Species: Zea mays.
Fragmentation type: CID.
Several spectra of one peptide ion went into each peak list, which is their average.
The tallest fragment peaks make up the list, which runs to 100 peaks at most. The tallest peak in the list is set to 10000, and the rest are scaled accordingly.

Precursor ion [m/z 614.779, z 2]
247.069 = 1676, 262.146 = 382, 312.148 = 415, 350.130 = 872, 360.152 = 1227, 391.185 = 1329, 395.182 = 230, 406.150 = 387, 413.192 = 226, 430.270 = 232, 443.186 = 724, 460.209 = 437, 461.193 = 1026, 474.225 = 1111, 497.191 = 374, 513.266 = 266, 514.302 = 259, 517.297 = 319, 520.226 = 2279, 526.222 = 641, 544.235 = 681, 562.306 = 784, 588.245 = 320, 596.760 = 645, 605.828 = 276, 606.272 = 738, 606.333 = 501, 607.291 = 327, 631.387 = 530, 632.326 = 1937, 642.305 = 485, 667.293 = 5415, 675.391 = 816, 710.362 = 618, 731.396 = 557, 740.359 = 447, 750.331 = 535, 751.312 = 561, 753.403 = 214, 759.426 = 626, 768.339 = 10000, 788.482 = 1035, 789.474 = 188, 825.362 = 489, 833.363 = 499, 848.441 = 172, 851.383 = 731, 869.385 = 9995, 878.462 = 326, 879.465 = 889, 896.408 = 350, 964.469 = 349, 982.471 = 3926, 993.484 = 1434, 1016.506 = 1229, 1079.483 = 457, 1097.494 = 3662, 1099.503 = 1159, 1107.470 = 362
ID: MDLTTFEESR
Match confidence: confident, 99%
Modified residues: none
Molecular formula: C51H81N13O20S
Bonds covered: 8 of 9
Annotated peaks: 247.07 b2, 262.15 y2, 360.15 b3, 391.19 y3, 406.15 int FEE, 443.19 b4-H2O, 461.19 b4, 520.23 y4, 544.24 b5-H2O, 667.29 y5, 750.33 y6-H2O, 751.31 y6-NH3, 768.34 y6, 851.38 y7-H2O, 869.39 y7, 982.47 y8, 1079.48 y9-H2O, 1097.49 y9